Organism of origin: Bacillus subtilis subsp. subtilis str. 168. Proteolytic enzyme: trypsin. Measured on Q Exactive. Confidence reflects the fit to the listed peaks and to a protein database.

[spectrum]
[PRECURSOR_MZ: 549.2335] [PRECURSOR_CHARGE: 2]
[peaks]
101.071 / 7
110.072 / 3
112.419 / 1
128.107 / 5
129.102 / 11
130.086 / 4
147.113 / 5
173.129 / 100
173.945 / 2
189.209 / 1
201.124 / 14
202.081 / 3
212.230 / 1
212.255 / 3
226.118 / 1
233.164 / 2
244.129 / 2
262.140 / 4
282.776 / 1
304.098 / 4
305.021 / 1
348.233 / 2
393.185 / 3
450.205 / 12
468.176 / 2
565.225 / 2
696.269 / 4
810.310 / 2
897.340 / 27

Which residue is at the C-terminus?
Lysine, K.

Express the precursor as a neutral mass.
Applying (m/z − 1.00728) × 2 yields 1096.452 Da.

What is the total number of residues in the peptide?
A total of 10 residues.

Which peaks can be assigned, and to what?
147.113 (y1 +K) | 262.140 (y2 +D) | 393.185 (y3 +M) | 450.205 (y4 +G) | 565.225 (y5 +D) | 696.269 (y6 +M) | 810.310 (y7 +N) | 897.340 (y8 +S) | 201.124 (b2 +TV) | 129.102 (y1-18) | 130.086 (y1-17) | 244.129 (y2-18) | 173.129 (a2) | 202.081 (internal SN) | 304.098 (internal MDG)

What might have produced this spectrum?
1. TVSNMDGMDK (99%)

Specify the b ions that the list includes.
b2.

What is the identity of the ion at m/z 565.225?
The signal at m/z 565.225 is annotated y5: the last 5 residues (DGMDK), charge 1+.

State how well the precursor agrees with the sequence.
Referenced to the computed m/z of 549.2337, the error is -0.4 ppm.

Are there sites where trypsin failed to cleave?
None were missed.